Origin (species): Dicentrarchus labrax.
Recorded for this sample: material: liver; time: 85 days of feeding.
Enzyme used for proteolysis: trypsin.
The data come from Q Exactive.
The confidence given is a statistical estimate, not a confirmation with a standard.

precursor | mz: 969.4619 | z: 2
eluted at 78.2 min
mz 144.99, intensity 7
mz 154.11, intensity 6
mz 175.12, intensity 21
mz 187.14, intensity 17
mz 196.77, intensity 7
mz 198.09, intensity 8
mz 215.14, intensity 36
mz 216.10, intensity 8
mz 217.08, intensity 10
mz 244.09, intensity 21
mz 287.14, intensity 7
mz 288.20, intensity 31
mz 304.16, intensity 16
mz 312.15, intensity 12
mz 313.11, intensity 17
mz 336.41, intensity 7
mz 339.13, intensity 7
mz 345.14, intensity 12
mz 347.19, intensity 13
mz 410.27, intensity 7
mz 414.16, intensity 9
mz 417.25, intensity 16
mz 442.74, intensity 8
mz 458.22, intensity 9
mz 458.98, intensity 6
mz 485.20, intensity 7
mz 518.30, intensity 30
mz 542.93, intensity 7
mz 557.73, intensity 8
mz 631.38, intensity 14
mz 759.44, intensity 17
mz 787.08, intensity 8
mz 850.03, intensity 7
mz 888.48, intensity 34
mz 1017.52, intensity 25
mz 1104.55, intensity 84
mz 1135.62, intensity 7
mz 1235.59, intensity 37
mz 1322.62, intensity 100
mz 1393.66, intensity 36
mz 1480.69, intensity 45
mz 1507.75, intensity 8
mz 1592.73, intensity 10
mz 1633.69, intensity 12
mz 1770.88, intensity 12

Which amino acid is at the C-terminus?
Arginine, written R.

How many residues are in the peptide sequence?
17 residues.

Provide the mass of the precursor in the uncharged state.
1936.909 Da, which is the difference m/z − 1.00728 multiplied by 2.

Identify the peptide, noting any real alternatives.
1. LTDQSASMSEEQLTELR	0.99

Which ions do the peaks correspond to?
175.12 y_1+ | 288.20 y_2+ | 417.25 y_3+ | 518.30 y_4+ | 631.38 y_5+ | 759.44 y_6+ | 888.48 y_7+ | 1017.52 y_8+ | 1104.55 y_9+ | 1235.59 y_10+ | 1322.62 y_11+ | 1393.66 y_12+ | 1480.69 y_13+ | 215.14 b_2+ | 458.22 b_4+ | 312.15 b_3-H2O+ | 1633.69 b_15-NH3+ | 187.14 a_2+ | 198.09 internal QS-H2O | 216.10 internal QS | 217.08 internal TD | 244.09 internal DQ | 287.14 internal QSA | 345.14 internal TDQ

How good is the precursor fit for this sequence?
The calculated m/z equals 969.4597; accordingly, the error equals +2.3 ppm.

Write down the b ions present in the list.
b2 and b4.